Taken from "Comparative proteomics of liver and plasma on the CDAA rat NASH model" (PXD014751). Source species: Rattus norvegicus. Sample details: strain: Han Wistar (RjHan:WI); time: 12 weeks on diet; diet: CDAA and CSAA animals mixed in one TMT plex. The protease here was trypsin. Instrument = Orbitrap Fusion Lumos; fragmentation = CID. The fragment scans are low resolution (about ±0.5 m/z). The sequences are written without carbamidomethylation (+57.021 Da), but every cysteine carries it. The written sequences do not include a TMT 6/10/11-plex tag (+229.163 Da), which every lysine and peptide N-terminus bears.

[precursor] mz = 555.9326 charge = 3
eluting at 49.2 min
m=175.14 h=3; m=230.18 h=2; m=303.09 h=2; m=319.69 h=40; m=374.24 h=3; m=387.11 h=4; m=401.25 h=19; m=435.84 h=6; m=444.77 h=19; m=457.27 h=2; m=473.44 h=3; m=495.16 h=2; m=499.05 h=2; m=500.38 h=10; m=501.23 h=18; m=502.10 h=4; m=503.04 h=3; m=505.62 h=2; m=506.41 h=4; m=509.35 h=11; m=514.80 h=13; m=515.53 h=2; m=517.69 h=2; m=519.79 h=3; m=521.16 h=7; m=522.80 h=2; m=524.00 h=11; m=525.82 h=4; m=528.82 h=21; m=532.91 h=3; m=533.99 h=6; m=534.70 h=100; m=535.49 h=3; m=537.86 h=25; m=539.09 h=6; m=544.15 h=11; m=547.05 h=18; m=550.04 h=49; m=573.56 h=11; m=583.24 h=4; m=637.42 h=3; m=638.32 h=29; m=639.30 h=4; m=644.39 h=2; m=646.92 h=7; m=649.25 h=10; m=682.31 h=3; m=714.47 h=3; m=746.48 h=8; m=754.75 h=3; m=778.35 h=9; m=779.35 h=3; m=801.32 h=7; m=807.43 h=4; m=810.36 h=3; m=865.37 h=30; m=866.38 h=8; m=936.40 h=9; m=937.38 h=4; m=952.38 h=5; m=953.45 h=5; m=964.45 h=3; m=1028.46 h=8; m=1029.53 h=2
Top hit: AAEHYSEQM[Oxidation]AQR
Match probability: 0.99
Mods: oxidation on M9
Elemental formula: C66[13C]4H109N20[15N]O24S
Monoisotopic mass: 1664.7780 Da
Explained intensity: 54%
Protein: RCG28487 (Gbp7, A6HW64)
Position in protein: 330-341
Order not shown by the fragments: A1-E3
Matched peaks:
precursor-H2O 3+ 550.04
b4 2+ 319.69
y7 865.37
b4 638.32
b5 2+ 401.25
b6 2+ 444.77
b3 501.23
y8 2+ 514.80
b8 2+ 573.56
b7 2+ 509.35
y5 649.25
b7-H2O 2+ 500.38
y6 778.35
b11 2+ 746.48
y7 isotope 866.38
y8 1028.46
b9 2+ 646.92
y4 521.16
b5 801.32
b4 isotope 639.30
b3 isotope 502.10
y9 2+ 583.24
y6 isotope 779.35
y3 374.24
y1 175.14
b10 2+ 682.31
y8 isotope 1029.53
y2 303.09